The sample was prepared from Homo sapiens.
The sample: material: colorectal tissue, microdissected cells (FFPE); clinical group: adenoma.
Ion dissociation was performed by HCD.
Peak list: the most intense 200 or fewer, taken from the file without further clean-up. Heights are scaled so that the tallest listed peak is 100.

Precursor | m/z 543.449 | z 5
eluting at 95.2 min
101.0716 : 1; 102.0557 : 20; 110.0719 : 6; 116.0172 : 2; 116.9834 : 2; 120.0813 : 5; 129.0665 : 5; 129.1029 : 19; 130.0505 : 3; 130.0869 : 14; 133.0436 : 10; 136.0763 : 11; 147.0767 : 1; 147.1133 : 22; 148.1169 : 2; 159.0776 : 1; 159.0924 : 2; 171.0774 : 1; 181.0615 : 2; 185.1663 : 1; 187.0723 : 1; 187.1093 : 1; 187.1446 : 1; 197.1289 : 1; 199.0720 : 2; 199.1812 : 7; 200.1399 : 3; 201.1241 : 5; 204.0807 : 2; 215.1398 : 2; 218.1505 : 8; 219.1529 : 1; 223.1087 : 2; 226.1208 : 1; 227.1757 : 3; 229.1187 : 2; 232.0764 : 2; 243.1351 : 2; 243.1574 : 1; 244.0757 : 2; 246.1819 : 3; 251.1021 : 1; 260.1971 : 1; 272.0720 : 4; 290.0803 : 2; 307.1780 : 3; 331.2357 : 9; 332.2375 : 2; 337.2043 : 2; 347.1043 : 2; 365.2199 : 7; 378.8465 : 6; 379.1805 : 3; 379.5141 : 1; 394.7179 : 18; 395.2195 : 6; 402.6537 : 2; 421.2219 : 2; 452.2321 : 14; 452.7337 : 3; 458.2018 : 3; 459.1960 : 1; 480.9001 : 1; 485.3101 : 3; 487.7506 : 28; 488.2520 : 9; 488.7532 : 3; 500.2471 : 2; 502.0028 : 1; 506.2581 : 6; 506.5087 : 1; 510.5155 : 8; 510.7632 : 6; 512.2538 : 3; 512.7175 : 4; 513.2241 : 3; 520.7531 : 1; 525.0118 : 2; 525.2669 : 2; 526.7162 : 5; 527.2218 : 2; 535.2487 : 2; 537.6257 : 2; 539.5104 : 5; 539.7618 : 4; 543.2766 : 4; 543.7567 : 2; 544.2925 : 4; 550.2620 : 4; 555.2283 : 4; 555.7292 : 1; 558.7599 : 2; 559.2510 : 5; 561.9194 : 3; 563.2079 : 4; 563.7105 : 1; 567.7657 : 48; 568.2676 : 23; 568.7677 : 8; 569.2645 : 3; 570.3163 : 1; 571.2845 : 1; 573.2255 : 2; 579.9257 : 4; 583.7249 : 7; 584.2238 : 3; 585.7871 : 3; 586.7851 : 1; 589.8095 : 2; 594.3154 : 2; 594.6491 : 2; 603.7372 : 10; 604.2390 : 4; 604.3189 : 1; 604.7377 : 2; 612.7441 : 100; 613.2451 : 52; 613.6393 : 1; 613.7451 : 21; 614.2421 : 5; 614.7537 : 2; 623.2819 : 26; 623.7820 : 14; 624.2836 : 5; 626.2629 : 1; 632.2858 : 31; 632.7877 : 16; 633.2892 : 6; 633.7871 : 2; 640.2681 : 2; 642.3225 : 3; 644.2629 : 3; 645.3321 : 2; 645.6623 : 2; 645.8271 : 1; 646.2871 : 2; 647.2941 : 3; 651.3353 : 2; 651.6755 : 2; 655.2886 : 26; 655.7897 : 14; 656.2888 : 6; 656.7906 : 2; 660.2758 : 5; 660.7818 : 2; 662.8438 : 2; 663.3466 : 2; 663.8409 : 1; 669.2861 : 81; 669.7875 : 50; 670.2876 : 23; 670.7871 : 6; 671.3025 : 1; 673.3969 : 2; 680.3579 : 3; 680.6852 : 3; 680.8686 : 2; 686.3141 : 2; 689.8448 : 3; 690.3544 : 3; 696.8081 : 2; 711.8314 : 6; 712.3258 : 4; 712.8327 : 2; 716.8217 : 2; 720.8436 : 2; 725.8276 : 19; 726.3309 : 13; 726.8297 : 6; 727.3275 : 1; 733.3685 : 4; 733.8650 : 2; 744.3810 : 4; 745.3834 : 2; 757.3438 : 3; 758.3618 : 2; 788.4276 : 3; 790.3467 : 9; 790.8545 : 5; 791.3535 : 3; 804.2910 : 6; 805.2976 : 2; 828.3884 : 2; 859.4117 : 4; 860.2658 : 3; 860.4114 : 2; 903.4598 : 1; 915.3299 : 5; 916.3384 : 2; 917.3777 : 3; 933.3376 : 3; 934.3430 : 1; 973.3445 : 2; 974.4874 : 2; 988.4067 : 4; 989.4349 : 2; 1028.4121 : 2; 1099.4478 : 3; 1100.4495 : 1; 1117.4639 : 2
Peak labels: 147.1133 y1; 218.1505 y2; 331.2357 y3; 673.3969 y6; 337.2043 y6(2+); 788.4276 y7; 394.7179 y7(2+); 903.4598 y8; 452.2321 y8(2+); 974.4874 y9; 487.7506 y9(2+); 567.7657 y10(2+); 378.8465 y10(3+); 632.2858 y11(2+); 458.2018 b7(2+); 526.7162 b8(2+); 555.2283 b9(2+); 612.7441 b10(2+); 669.2861 b11(2+); 725.8276 b12(2+); 790.3467 b13(2+); 129.1029 y1-H2O; 130.0869 y1-NH3; 200.1399 y2-H2O; 201.1241 y2-NH3; 558.7599 y10-H2O(2+); 559.2510 y10-NH3(2+); 623.2819 y11-H2O(2+); 603.7372 b10-H2O(2+); 660.2758 b11-H2O(2+); 716.8217 b12-H2O(2+); 159.0776 int(AD-CO); 187.0723 int(AD); 199.1812 int(LL-CO); 204.0807 int(C[Carbamidomethyl]A-CO); 215.1398 int(LE-CO); 227.1757 int(LL); 229.1187 int(DL); 232.0764 int(C[Carbamidomethyl]A); 243.1351 int(LE); 272.0720 int(EC[Carbamidomethyl]-H2O); 290.0803 int(EC[Carbamidomethyl]); 347.1043 int(C[Carbamidomethyl]AD); 102.0557 immonium E; 110.0719 immonium H; 133.0436 immonium C(cam); 148.1169 y1 iso1; 219.1529 y2 iso1; 332.2375 y3 iso1; 379.1805 y10(3+) iso1; 379.5141 y10(3+) iso2; 395.2195 y7(2+) iso1; 452.7337 y8(2+) iso1; 488.2520 y9(2+) iso1; 488.7532 y9(2+) iso2; 527.2218 b8(2+) iso1; 555.7292 b9(2+) iso1; 568.2676 y10(2+) iso1; 568.7677 y10(2+) iso2; 569.2645 y10(2+) iso3; 604.2390 b10-H2O(2+) iso1; 604.7377 b10-H2O(2+) iso2; 613.2451 b10(2+) iso1; 613.7451 b10(2+) iso2; 614.2421 b10(2+) iso3; 623.7820 y11-H2O(2+) iso1; 624.2836 y11-H2O(2+) iso2; 632.7877 y11(2+) iso1; 633.2892 y11(2+) iso2; 633.7871 y11(2+) iso3; 660.7818 b11-H2O(2+) iso1; 669.7875 b11(2+) iso1; 670.2876 b11(2+) iso2; 670.7871 b11(2+) iso3; 726.3309 b12(2+) iso1; 726.8297 b12(2+) iso2; 727.3275 b12(2+) iso3; 790.8545 b13(2+) iso1; 791.3535 b13(2+) iso2
First choice: KVHTEC[Carbamidomethyl]C[Carbamidomethyl]HGDLLEC[Carbamidomethyl]ADDRADLAK
Match confidence: very strong
Other candidates: -
Explained intensity: 71%; Protein match: Albumin (ALB, P02768); Protein positions: 264-286; Protein's organism: Homo sapiens; Observed mass: 2712.209 Da; Residues whose order the peaks leave open: K1-C7, R18-D20